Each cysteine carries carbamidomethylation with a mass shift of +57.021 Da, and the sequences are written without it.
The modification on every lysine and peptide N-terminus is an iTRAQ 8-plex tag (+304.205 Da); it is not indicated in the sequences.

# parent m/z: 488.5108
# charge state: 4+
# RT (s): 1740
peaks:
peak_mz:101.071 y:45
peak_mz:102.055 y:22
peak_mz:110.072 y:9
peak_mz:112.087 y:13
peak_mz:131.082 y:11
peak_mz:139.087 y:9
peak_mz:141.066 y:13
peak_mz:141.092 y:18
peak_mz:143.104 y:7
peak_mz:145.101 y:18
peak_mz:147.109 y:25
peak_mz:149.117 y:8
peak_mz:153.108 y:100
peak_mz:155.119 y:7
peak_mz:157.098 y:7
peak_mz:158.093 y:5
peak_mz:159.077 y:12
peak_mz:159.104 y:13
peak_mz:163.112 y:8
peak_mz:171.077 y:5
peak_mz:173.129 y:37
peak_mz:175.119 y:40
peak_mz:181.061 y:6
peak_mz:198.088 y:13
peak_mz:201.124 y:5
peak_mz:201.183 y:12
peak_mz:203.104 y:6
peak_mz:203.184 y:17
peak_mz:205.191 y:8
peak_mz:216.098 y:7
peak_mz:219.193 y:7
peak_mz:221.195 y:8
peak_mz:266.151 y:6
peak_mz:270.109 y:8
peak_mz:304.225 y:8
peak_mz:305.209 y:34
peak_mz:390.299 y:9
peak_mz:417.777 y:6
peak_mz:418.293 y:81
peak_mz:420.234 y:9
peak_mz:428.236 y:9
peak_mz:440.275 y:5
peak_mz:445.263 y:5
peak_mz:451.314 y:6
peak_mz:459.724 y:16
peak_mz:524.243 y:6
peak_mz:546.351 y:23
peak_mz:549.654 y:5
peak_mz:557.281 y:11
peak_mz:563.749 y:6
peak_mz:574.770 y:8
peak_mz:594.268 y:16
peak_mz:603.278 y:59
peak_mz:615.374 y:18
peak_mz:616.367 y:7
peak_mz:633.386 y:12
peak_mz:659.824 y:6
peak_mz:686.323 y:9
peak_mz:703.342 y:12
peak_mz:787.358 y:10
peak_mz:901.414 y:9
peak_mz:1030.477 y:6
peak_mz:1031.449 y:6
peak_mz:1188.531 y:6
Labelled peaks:
m/z 101.071: Q immonium
m/z 102.055: E immonium
m/z 112.087: R-NH3 immonium
m/z 158.093: y1-NH3
m/z 175.119: y1
m/z 390.299: a1
m/z 418.293: b1
m/z 428.236: y3-NH3
m/z 445.263: y3
m/z 459.724: y7^2
m/z 524.243: y8^2
m/z 546.351: b2
m/z 557.281: y4-NH3
m/z 574.770: y9^2
m/z 594.268: y10-H2O^2
m/z 603.278: y10^2
m/z 615.374: b3-H2O
m/z 616.367: b3-NH3
m/z 633.386: b3
m/z 659.824: y11^2
m/z 686.323: y5-NH3
m/z 703.342: y5
m/z 787.358: y6-NH3
m/z 901.414: y7-NH3
m/z 1188.531: y10-NH3
Candidates, best first:
  LQSIGTENTEENRR - confident, 99%
Modified residues: only the fixed ones | Share of listed intensity explained: 48% | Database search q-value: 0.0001 | Protein: Fructose-bisphosphate aldolase (ALDOA, A0A8C2S6R2) | Position in protein: 125-138 | Observed mass: 1950.014 Da | Order taken from the database: N8-T9, N12-R13

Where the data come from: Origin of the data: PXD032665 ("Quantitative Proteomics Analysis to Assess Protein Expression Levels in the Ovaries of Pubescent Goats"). The sample under study is from Capra hircus. The sample: strain: Anhui white goat; material: ovary; itraq mix: prepubertal and pubertal ovaries. Digestion: trypsin. Run on Q Exactive HF.